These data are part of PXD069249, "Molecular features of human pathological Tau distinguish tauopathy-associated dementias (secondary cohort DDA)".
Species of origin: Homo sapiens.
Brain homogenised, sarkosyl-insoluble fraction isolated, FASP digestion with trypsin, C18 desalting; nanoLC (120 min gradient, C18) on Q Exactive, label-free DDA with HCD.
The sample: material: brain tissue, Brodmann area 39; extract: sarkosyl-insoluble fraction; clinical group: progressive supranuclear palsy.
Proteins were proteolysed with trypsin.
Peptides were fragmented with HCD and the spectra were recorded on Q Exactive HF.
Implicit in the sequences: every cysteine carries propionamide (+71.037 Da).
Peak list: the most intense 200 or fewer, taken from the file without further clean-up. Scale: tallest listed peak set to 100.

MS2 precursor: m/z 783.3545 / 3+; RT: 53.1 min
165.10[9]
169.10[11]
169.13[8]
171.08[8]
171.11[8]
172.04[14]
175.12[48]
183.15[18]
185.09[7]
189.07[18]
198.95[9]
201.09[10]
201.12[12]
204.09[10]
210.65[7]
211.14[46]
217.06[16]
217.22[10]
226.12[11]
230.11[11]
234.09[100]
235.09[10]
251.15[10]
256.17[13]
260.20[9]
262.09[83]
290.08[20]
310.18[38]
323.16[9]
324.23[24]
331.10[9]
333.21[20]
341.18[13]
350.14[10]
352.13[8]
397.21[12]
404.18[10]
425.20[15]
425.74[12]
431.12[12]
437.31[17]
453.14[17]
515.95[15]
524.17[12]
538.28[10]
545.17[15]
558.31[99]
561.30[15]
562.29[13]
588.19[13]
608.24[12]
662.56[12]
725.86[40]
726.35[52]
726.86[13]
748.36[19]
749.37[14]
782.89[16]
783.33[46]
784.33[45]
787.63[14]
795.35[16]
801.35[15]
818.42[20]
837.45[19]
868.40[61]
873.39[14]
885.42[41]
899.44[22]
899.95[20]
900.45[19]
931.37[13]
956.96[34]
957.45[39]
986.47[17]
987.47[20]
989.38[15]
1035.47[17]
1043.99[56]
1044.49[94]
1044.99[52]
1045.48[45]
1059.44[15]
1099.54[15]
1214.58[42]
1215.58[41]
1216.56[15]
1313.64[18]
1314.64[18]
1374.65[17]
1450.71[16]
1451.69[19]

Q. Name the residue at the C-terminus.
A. The residue is lysine (K).

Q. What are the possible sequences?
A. SCCDYALHVDITHWNDSVK
Chance of being right: 99%

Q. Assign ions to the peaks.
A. 234.09 a2, 235.09 a2 isotope, 262.09 b2, 333.21 y3, 350.14 internal DYA, 453.14 internal CDY, 562.29 y5, 725.86 y12(2+), 748.36 y6, 749.37 y6 isotope, 868.40 y7-NH3, 885.42 y7, 899.44 y15(2+), 899.95 y15(2+) isotope, 900.45 y15(2+) 2nd isotope, 956.96 y16(2+), 986.47 y8, 987.47 y8 isotope, 1035.47 y17-NH3(2+), 1043.99 y17(2+), 1044.49 y17(2+) isotope, 1044.99 y17(2+) 2nd isotope, 1045.48 y17(2+) 3rd isotope, 1099.54 y9, 1214.58 y10, 1215.58 y10 isotope, 1313.64 y11, 1314.64 y11 isotope, 1450.71 y12